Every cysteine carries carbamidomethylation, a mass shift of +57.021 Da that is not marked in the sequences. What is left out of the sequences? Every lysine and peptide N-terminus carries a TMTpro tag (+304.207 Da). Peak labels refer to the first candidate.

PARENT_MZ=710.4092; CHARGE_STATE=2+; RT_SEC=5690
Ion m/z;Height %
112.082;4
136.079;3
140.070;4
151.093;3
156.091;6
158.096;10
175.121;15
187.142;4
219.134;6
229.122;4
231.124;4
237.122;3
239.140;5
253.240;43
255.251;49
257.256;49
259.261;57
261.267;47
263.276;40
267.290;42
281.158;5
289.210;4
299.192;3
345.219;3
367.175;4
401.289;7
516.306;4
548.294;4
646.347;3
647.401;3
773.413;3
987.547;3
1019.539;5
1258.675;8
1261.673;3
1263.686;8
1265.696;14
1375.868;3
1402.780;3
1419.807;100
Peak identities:
| m/z | ion |
|---|---|
| 175.121 | y1 +R |
| 401.289 | y3 +LL |
| 516.306 | y4 +D |
| 773.413 | y6 +QE |
| 987.547 | y8 +TL |
| 647.401 | b3 +QTL |
| 1019.539 | b6 +QED |
| 1419.807 | precursor |
Top candidate: QTLQEDLLR
Reliability: highly likely, 90%
Formula: C55[13C]7H107N15[15N]2O20 | Error: -1.1 ppm | Matched intensity: 24% | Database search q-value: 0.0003 | Measured neutral mass: 1418.804 Da | Order not fixed by the main ion series: T2-L3, Q4-E5

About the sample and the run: Sample organism: Cricetulus griseus. Sample conditions: run type: fraction series; strain: CHO-K1 GS; material: cells; extract: tryptic peptides, high pH reversed-phase fraction; fraction: fraction 2. Enzymatic digestion was performed using trypsin. The peptides were measured on timsTOF Pro.